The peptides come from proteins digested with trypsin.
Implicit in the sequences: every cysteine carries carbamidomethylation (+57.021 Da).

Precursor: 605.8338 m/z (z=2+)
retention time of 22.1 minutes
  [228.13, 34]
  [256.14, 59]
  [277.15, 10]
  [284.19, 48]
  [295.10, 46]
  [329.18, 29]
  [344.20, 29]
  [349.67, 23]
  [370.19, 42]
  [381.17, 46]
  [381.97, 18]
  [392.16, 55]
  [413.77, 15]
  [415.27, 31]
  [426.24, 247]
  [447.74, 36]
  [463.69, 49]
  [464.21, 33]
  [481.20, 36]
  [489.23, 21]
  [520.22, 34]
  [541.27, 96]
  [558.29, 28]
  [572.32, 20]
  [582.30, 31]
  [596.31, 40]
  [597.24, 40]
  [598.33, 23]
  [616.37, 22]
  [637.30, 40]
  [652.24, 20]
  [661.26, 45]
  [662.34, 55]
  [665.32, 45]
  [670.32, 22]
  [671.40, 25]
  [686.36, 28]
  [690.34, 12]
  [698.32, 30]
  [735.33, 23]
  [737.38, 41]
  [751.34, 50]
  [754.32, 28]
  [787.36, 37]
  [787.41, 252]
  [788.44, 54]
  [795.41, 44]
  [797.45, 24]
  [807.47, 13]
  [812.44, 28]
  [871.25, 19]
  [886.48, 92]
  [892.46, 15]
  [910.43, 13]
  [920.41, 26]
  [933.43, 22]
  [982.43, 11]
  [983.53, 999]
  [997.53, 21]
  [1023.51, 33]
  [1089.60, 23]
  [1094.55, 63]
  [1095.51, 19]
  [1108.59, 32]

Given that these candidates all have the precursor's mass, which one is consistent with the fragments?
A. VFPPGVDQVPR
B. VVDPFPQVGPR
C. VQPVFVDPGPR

Select C (VQPVFVDPGPR). The b and y ions that match come to 1 for A, 1 for B and 6 for C.

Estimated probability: 99%
Peak identities:
mz,ion
228.13,b2+
344.20,internal-PVF
426.24,y4+
541.27,y5+
558.29,internal-PVFVD
787.41,y7+
886.48,y8+
983.53,y9+
1094.55,y10-NH3+